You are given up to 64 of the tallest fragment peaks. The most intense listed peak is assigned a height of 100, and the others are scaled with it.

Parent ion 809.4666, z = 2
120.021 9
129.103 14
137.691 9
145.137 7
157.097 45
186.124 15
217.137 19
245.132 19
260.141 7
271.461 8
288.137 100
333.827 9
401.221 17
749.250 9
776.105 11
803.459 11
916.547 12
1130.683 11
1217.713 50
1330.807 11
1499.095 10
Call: (+43.01)-LMLSTLIDKAIASAK
Match probability: 40%
Identified fragments:
288.14,b2
1217.71,y12
157.10,b1
245.13,int ML
217.14,int ML-CO
401.22,b3
129.10,a1
916.55,y9
1130.68,y11
1330.81,y13
803.46,y8
260.14,a2

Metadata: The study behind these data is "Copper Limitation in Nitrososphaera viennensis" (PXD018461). The sample is from Nitrososphaera viennensis EN76. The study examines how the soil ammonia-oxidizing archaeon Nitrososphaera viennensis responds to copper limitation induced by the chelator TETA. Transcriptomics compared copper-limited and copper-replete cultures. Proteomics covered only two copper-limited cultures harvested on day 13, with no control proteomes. Sample details: strain: EN76; material: cells; treatment: copper limitation (TETA chelator); time: 13 days; extract: TRIzol protein extract. The sample was digested using trypsin. The instrument in this experiment was Q Exactive Plus. Multiply charged fragments may be listed at their singly charged m/z, since the data were charge-deconvoluted.